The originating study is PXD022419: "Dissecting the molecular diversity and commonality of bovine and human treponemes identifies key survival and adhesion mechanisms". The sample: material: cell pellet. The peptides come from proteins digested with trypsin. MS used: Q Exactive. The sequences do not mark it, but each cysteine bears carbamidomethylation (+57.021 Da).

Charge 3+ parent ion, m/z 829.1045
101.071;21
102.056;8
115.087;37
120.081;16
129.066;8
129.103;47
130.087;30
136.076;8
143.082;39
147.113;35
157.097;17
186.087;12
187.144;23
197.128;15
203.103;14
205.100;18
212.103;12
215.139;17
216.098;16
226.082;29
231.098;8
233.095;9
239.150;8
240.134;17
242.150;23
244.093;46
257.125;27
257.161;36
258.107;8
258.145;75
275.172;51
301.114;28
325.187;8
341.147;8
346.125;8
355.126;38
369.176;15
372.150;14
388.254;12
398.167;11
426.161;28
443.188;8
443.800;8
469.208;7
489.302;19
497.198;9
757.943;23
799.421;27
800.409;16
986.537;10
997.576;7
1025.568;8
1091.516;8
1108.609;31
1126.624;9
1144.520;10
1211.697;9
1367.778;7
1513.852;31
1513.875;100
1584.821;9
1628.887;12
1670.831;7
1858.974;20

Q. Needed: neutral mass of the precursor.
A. The neutral mass is 2484.292 Da, from (m/z − 1.00728) × 3.

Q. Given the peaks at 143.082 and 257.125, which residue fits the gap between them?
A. Observed 114.043, residue mass 114.043, matched to asparagine (N).

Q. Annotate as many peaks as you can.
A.
1513.875,y13
258.145,y2-NH3
275.172,y2
129.103,y1-H2O
244.093,internal NE
143.082,b2
115.087,a2
257.161,y2-H2O
147.113,y1
130.087,y1-NH3
226.082,internal NE-H2O
426.161,b5-NH3
301.114,internal NEG
257.125,b3
242.150,internal IQ
187.144,internal LT-CO
101.071,Q immonium
1858.974,y16
489.302,y4
215.139,internal LT
216.098,internal NE-CO
197.128,internal LT-H2O
372.150,internal ANEG
203.103,internal TE-CO
388.254,y3
186.087,internal AN
1628.887,y14
986.537,y17 2+
497.198,b6-NH3
346.125,internal TED
136.076,Y immonium
102.056,E immonium
231.098,internal TE
129.066,internal GA
443.188,b5
258.107,internal EGA

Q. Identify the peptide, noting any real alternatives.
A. AANEGALTEDPYLRPGDIITIQK, secure

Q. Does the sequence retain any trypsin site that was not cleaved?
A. No missed sites.